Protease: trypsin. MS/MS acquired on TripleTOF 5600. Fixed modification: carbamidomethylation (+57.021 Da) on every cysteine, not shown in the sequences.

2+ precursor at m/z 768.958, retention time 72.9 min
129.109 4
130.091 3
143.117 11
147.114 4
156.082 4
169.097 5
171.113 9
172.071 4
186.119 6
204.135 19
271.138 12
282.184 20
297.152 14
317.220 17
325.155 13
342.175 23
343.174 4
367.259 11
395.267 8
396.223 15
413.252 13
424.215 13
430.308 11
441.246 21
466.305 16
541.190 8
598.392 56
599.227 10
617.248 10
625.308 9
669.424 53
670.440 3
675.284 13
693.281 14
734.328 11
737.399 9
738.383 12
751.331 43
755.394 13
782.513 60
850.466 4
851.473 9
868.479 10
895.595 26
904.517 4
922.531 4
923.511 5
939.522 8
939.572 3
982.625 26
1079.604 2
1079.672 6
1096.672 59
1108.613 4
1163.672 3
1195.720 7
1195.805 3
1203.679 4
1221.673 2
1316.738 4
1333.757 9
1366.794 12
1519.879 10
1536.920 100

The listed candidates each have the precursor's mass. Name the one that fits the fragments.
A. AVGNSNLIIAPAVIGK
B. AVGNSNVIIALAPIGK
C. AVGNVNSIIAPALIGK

C (AVGNVNSIIAPALIGK).

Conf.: very strong, 99%
Fragment assignments:
mz,ion
147.114,y1
204.135,y2
317.220,y3
430.308,y4
598.392,y6
669.424,y7
782.513,y8
895.595,y9
982.625,y10
1096.672,y11
1195.720,y12
1366.794,y14
171.113,b2
342.175,b4
441.246,b5
755.394,b8
868.479,b9
939.522,b10
325.155,b4-NH3
424.215,b5-NH3
737.399,b8-H2O
738.383,b8-NH3
850.466,b9-H2O
851.473,b9-NH3
1203.679,b13-NH3
1316.738,b14-NH3
143.117,a2
413.252,a5
169.097,internal-AP
172.071,internal-GN
271.138,internal-VGN
395.267,internal-IIAP